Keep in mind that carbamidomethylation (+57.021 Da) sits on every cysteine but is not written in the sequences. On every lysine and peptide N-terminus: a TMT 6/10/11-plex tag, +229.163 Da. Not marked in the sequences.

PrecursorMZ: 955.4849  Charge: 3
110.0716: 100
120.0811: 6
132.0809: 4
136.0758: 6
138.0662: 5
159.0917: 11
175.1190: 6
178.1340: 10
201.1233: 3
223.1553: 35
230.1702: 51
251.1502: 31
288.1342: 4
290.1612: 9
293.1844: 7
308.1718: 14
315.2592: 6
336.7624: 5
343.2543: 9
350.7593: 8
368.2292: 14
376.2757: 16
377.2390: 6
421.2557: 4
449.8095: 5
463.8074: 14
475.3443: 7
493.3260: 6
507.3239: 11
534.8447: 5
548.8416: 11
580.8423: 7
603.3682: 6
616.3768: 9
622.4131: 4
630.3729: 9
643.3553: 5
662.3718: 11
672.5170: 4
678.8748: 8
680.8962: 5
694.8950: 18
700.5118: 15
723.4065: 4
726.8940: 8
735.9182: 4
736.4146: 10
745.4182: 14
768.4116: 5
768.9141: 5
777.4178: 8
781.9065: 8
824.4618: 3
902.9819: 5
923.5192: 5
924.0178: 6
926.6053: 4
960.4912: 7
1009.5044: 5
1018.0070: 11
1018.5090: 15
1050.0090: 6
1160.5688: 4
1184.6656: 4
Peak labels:
* 110.0716 = H immonium
* 136.0758 = Y immonium
* 159.0917 = W immonium
* 230.1702 = whole tag
* 308.1718 = int(GIH)
* 315.2592 = a1
* 343.2543 = b1
* 350.7593 = b2 2+
* 368.2292 = y3
* 421.2557 = int(GIHI)
* 463.8074 = b4 2+
* 507.3239 = b5 2+
* 580.8423 = b6 2+
* 662.3718 = b7 2+
* 672.5170 = a2
* 700.5118 = b2
* 726.8940 = b8 2+
* 768.4116 = b9-H2O 2+
* 768.9141 = b9-H2O 2+ isotope
* 777.4178 = b9 2+
* 926.6053 = b4
* 1050.0090 = b13 2+
Putative peptide: LKPESM[Oxidation]YETWEDDLDGIHIV
ID confidence: very high
Mods: oxidation on M6
Elemental formula: C123[13C]8H200N26[15N]2O41S
Intensity explained: 48%
Bonds covered: 10 of 19
Protein's organism: Mus musculus
Observed mass: 2863.433 Da
Termini: one end was not made by the enzyme

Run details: Sample species: Mus musculus. The sample: strain: C57BL/6 background; material: tibialis anterior muscle; health: mixed: healthy and Duchenne muscular dystrophy models; time: 80 weeks of age; multiplexed genotypes: wild type, mdx, mdx52 (3 mice each); fraction: IEF fraction 24. For digestion, trypsin was used. MS/MS on Q Exactive, fragmentation by HCD.